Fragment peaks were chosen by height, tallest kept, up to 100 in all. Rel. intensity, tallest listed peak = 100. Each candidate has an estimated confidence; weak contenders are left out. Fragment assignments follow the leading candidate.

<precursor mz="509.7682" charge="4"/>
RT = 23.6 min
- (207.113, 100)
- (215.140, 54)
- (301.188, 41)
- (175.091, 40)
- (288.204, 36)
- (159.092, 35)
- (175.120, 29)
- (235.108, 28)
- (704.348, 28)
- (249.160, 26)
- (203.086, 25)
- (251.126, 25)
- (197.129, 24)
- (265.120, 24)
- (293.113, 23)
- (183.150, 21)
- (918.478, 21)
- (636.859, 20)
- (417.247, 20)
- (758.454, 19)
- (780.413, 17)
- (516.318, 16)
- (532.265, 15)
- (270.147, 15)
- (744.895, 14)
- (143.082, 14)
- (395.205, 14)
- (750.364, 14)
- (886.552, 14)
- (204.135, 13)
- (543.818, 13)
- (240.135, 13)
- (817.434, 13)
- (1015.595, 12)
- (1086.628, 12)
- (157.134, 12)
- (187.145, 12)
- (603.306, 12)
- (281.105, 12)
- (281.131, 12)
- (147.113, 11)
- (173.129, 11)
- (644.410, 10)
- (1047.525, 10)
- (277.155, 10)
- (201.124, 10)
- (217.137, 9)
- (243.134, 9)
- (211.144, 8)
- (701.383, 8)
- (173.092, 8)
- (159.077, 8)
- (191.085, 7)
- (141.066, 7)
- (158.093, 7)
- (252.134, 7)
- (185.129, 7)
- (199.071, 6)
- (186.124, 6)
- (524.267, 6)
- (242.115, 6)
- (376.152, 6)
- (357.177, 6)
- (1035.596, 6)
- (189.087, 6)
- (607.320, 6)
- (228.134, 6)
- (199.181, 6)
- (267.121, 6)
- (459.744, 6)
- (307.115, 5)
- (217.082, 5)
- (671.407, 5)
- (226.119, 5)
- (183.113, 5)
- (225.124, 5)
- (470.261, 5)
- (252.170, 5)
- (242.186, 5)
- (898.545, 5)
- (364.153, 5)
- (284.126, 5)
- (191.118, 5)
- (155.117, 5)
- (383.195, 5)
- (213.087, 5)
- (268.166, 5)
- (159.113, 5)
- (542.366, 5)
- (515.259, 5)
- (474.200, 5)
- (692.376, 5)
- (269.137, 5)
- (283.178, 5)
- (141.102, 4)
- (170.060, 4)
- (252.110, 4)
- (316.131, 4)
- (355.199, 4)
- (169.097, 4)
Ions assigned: 175.120: y1 +R, 288.204: y2 +L, 417.247: y3 +E, 516.318: y4 +V, 644.410: y5 +K, 758.454: y6 +N, 886.552: y7 +K, 1015.595: y8 +E, 1086.628: y9 +A, 543.818: y9++, 636.859: y10++ +W, 701.383: y11++ +E, 744.895: y12++ +S, 780.413: y13++ +A, 235.108: b2 +AY, 364.153: b3 +E, 158.093: y1-NH3, 692.376: y11-H2O++, 207.113: a2, 474.200: int(ASEW), 159.092: W immonium
Interpretation: AYEIASEWAEKNKVELR
Confidence: 0.99
Elemental formula: C91H142N24O29; Monoisotopic mass: 2035.0375 Da; Precursor mass error: +3.1 ppm; Share of listed intensity explained: 33%; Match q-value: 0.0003; Protein: Pyruvate:ferredoxin oxidoreductase gamma subunit (porC, A0A0K2G9G6); Taxon: Nitrospira moscoviensis; Residues the ladder does not order: A1-Y2

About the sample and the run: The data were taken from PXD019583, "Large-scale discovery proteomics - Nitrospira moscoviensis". Sampled organism(s): Nitrospira moscoviensis. Sample details: strain: M-1; genome: NZ_CP011801.1; material: cells; medium: NOB mineral salts medium with nitrite; setting: membrane bioreactor, steady state; extract: membrane protein fraction (DDM solubilised). The digest was prepared with trypsin. Measured on Q Exactive.